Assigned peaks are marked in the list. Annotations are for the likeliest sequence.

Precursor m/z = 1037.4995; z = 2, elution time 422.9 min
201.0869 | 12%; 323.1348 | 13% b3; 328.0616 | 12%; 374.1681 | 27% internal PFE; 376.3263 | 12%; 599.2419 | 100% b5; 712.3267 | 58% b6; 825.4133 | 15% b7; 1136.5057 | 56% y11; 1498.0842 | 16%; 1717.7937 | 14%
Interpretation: (pyro)-QNPFELLISLDDDNTATGK, high
Protein: alpha-glucosidase (TRIADDRAFT_10696, B3RWC1) | Location: 698-716 | Precursor neutral mass: 2072.984 Da

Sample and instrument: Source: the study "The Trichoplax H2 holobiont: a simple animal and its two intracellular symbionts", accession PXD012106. The sample was prepared from Trichoplax sp. H2. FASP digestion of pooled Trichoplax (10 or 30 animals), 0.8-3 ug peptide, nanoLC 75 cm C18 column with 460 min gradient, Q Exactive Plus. The protease used was trypsin. The technique used to fragment the peptides was HCD.